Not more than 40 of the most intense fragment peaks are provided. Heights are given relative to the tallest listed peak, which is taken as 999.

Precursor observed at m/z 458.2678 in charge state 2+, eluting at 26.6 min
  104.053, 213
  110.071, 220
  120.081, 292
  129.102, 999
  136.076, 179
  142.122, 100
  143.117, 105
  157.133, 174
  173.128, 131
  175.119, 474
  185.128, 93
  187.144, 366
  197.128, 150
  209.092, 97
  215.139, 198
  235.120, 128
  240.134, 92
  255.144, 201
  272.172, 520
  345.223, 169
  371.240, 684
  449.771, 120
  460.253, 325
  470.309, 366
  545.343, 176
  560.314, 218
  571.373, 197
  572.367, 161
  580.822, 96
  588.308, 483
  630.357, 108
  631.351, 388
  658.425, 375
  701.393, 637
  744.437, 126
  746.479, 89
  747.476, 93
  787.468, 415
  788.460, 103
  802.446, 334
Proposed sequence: LTLQDLGR
Confidence in the match: very high
Calculated mass: 914.5185 Da | Explained intensity: 30% | Bonds covered: 6 of 7 | Protein: Magnesium transport protein CorA (Amuc_1204, B2URE4) | Location: 184-191 | Taxon: Akkermansia muciniphila | Observed mass: 914.521 Da | Residues whose order the peaks leave open: L6-G7
Fragment annotation: {"y1+": 175.12, "a2+": 187.14, "b2-H2O+": 197.13, "b2+": 215.14, "y3+": 345.22, "y4+": 460.25, "y5+": 588.31, "y6+": 701.39, "y7+": 802.45}

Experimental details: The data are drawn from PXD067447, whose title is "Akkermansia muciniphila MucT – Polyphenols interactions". Sample origin: Akkermansia muciniphila ATCC BAA-835. Sample conditions: strain: MucT (ATCC BAA-835); material: cells; medium: basal medium; treatment: vehicle control; time: 21 h. Enzyme used for proteolysis: trypsin. Acquisition details: instrument Orbitrap Exploris 480, fragmentation HCD.